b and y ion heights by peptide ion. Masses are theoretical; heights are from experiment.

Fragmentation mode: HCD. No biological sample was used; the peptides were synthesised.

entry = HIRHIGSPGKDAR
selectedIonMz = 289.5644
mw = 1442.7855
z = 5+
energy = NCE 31
         m/z    Abundance        label
     246.156         1.00           y2
     272.659         0.61         b4^2
     546.299         0.51           y5
     361.183         0.49           y3
     175.119         0.35           y1
     407.251         0.34           b3
     322.180         0.28         y6^2
     544.310         0.27           b4
     357.712         0.23         b6^2
     251.150         0.15           b2
     273.653         0.11         y5^2
     401.228         0.10         b7^2
     489.278         0.09           y4
     215.122         0.07         y6^3
     329.201         0.07         b5^2
     204.129         0.06         b3^2
     643.352         0.05           y6
     238.810         0.04         b6^3
     182.108         0.03         b4^3
     245.143         0.01         y4^2

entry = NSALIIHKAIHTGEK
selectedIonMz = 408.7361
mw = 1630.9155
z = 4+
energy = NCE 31
         m/z    Abundance        label
     510.783         1.00         y9^2
     567.325         0.61        y10^2
     416.247         0.43        y11^3
     453.942         0.39        y12^3
     623.867         0.38        y11^2
     883.500         0.35           y8
     434.225         0.34           y4
     755.405         0.33           y7
     378.552         0.30        y10^3
     147.113         0.20           y1
     442.253         0.20         y8^2
     680.409         0.20        y12^2
     571.283         0.18           y5
     340.858         0.17         y9^3
     333.177         0.13           y3
     684.367         0.12           y6
     202.082         0.11           b2
     286.145         0.11         y5^2
    1020.559         0.10           y9
     477.621         0.03        y13^3
     276.155         0.02           y2
     342.687         0.02         y6^2
     375.219         0.02         b7^2
     715.928         0.02        y13^2

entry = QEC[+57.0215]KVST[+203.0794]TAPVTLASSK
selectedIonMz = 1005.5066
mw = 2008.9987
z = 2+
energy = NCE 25
         m/z    Abundance        label
     802.467         1.00           y8
     645.302         0.78           b5
    1365.711         0.66          y12
     974.552         0.44          y10
     873.504         0.43           y9
     392.214         0.38           y4
     321.177         0.31           y3
     606.346         0.30           y6
    1464.779         0.28          y13
     546.234         0.27           b4
     876.956         0.27        y15^2
     732.334         0.16           b6
     505.298         0.13           y5
     418.139         0.12           b3
    1278.679         0.11          y11

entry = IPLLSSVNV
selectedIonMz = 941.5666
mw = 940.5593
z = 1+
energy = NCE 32
         m/z    Abundance        label
     324.228         1.00           b3
     211.144         0.64           b2
     437.312         0.32           b4
     524.344         0.21           b5
     828.483         0.15           y8
     611.376         0.14           b6
     710.445         0.14           b7
     824.488         0.12           b8
     232.129         0.11           y2
     618.346         0.05           y6
     505.262         0.04           y5
     331.198         0.03           y3
     418.230         0.02           y4